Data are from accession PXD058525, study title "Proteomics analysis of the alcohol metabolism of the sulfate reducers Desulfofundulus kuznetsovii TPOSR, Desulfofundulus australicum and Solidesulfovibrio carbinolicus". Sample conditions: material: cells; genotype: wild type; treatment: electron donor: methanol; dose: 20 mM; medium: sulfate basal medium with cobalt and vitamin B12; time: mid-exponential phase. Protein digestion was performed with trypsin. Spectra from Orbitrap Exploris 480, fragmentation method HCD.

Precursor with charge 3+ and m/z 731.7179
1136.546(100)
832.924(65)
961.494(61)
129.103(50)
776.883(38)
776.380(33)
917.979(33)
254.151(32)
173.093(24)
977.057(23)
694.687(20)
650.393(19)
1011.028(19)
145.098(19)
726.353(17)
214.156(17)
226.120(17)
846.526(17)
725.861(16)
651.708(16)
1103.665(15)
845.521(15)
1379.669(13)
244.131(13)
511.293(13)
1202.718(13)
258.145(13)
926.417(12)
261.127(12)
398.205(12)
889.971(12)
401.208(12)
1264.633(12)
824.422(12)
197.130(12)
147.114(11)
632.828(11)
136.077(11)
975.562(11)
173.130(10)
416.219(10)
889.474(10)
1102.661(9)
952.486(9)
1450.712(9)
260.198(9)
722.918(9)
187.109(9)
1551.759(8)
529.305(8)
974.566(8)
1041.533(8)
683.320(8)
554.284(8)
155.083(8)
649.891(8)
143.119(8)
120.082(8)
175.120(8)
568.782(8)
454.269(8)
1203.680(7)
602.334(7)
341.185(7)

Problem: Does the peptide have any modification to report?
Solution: Negative.

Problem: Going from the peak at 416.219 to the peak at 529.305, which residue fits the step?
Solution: The peaks are 113.086 apart, matching leucine or isoleucine (L/I) with residue mass 113.084.

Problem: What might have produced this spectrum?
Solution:
1. ATVSGILTADKPINEEMFTR (prob. 99%)

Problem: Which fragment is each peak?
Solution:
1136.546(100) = y9+
832.924(65) = y14++
961.494(61) = y17++
129.103(50) = ?
776.883(38) = y13++ isotope
776.380(33) = y13++
917.979(33) = y16++
254.151(32) = b3-H2O+
173.093(24) = b2+
977.057(23) = ?
694.687(20) = ?
650.393(19) = ?
1011.028(19) = y18++
145.098(19) = a2+
726.353(17) = ?
214.156(17) = ?
226.120(17) = ?
846.526(17) = ?
725.861(16) = y12++
651.708(16) = ?
1103.665(15) = ?
845.521(15) = ?
1379.669(13) = y11+
244.131(13) = int. DK
511.293(13) = b6-H2O+
1202.718(13) = ?
258.145(13) = int. SGI
926.417(12) = y7+
261.127(12) = ?
398.205(12) = b5-H2O+
889.971(12) = y15++ isotope
401.208(12) = int. LTAD
1264.633(12) = y10+
824.422(12) = y14-NH3++
197.130(12) = ?
147.114(11) = ?
632.828(11) = y10++
136.077(11) = ?
975.562(11) = ?
173.130(10) = ?
416.219(10) = b5+
889.474(10) = y15++
1102.661(9) = ?
952.486(9) = y17-H2O++
1450.712(9) = y12+
260.198(9) = ?
722.918(9) = ?
187.109(9) = int. VS
1551.759(8) = y13+
529.305(8) = b6+
974.566(8) = ?
1041.533(8) = ?
683.320(8) = y5+
554.284(8) = y4+
155.083(8) = b2-H2O+
649.891(8) = ?
143.119(8) = ?
120.082(8) = immonium F
175.120(8) = y1+
568.782(8) = y9++
454.269(8) = int. DKPI
1203.680(7) = ?
602.334(7) = ?
341.185(7) = b4-H2O+